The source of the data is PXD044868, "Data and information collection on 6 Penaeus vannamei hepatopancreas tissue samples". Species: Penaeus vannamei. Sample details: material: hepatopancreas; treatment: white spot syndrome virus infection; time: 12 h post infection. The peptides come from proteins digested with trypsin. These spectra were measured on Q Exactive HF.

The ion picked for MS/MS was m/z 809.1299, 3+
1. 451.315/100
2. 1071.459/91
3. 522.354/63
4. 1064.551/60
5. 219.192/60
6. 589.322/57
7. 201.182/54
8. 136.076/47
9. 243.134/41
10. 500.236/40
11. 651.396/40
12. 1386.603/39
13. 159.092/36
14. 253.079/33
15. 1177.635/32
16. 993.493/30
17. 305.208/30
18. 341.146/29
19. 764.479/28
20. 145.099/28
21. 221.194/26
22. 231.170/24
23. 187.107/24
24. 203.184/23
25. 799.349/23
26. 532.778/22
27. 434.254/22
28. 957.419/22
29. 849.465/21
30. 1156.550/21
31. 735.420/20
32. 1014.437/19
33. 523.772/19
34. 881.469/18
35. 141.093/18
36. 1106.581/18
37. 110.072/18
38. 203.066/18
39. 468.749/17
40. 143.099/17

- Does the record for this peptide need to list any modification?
  Yes - an iTRAQ 8-plex tag on the N-terminus and an iTRAQ 8-plex tag on K16.

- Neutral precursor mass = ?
  2424.368 Da. Working: subtract the proton mass 1.00728 from the m/z, then multiply by 3.

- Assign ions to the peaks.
  m/z 434.254: b1+
m/z 451.315: y1+
m/z 522.354: y2+
m/z 651.396: y3+
m/z 735.420: b4+
m/z 764.479: y4+
m/z 849.465: b5+
m/z 1064.551: b7+
m/z 1177.635: b8+

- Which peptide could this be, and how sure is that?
  [iTRAQ8plex]-ETSLNSQIIELELEAK[iTRAQ8plex] - 99%

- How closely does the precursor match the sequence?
  Theoretical m/z 809.1264; mass error +4.4 ppm.